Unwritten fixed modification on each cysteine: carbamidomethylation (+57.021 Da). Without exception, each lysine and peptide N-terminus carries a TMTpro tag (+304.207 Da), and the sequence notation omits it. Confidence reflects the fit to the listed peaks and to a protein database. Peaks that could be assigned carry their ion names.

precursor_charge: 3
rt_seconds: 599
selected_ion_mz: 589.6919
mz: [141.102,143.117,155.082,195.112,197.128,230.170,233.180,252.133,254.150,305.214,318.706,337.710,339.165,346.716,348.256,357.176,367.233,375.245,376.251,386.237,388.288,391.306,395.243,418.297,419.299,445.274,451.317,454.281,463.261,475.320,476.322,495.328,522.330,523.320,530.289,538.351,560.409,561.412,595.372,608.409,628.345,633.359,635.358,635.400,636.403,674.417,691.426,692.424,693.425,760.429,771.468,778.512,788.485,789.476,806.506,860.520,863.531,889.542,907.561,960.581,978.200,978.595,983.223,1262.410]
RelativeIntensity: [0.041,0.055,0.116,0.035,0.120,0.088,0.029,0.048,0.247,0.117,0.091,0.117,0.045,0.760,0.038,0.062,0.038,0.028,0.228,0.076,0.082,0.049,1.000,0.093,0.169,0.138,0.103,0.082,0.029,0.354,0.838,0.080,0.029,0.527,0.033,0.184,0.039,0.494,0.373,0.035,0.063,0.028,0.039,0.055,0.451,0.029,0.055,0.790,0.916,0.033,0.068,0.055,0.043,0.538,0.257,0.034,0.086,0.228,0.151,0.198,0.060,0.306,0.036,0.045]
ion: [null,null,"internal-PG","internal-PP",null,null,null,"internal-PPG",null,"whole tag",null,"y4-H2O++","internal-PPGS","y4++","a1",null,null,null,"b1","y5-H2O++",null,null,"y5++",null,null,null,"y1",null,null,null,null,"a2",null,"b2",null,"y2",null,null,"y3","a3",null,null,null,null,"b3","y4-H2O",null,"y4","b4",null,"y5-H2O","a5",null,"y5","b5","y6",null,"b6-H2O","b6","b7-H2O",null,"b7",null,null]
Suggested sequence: AFLGLTAPPGSK
Confidence in the match: confident, 99%
Chemical formula: C70[13C]14H137N15[15N]4O21
Intensity explained: 68%
Neutral mass: 1766.054 Da
Residues whose order the peaks leave open: none

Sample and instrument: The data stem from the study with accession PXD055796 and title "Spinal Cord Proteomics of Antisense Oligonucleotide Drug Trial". The sample originates from Homo sapiens. Sample conditions: run type: fraction series; material: spinal cord tissue; extract: high-pH reversed-phase peptide fraction; fraction: 43. Proteolytic enzyme: trypsin. Instrument: Orbitrap Astral, HCD.